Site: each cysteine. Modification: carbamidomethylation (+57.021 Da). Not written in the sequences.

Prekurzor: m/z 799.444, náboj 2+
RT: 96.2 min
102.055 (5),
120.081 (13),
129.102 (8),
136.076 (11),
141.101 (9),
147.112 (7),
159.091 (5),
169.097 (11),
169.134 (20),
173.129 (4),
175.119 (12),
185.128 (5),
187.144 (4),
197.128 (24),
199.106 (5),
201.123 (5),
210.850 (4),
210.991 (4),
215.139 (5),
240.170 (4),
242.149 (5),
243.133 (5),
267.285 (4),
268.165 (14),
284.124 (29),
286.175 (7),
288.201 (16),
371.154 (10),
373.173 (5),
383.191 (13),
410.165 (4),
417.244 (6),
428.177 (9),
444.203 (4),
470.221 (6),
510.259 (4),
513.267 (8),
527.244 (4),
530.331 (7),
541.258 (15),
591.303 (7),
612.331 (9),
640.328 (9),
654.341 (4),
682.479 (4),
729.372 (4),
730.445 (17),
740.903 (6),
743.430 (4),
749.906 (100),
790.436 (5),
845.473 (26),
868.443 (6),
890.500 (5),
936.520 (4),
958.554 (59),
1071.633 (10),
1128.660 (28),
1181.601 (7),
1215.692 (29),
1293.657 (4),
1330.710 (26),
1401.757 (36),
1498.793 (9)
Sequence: VPADSGIIDSLLELR (confident)
Modified residues: none | Theoretical neutral mass: 1596.8723 Da | Intensity explained: 81% | Bond coverage: 13 of 14 | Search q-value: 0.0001 | From protein: Uncharacterized protein (AXG93_3911s1130, A0A176W470) | Location: 40-54 | Neutral mass: 1596.873 Da | Order not fixed by the main ion series: S10-L11
Marked peaks:
m/z 102.055: imm E
m/z 141.101: int(PA-CO)
m/z 169.097: int(PA)
m/z 169.134: a2
m/z 173.129: int(SL-CO)
m/z 175.119: y1
m/z 197.128: b2
m/z 201.123: int(SL)
m/z 215.139: int(LE-CO)
m/z 240.170: a3
m/z 243.133: int(LE)
m/z 268.165: b3
m/z 284.124: int(PAD)
m/z 288.201: y2
m/z 371.154: int(PADS)
m/z 373.173: int(DSGI)
m/z 383.191: b4
m/z 417.244: y3
m/z 428.177: int(PADSG)
m/z 470.221: b5
m/z 527.244: b6
m/z 530.331: y4
m/z 541.258: int(PADSGI)
m/z 612.331: a7
m/z 640.328: b7
m/z 730.445: y6
m/z 740.903: y14-H2O 2+
m/z 749.906: y14 2+
m/z 790.436: precursor-H2O 2+
m/z 845.473: y7
m/z 868.443: b9
m/z 958.554: y8
m/z 1071.633: y9
m/z 1128.660: y10
m/z 1215.692: y11
m/z 1330.710: y12
m/z 1401.757: y13
m/z 1498.793: y14

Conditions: The analysed material came from Marchantia polymorpha. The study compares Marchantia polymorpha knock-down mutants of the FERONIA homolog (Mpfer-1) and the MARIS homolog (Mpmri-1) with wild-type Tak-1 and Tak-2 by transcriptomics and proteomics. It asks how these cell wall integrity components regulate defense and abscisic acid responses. Sample details: run type: fraction series; material: thallus with rhizoids; pooled conditions: Tak-1, Tak-2, Mpfer-1, Mpmri-1; extract: strong cation exchange fractionation; fraction: SCX fraction 6. The protease used was trypsin. The fragmentation method was HCD, and the measurements were made on Q Exactive Plus.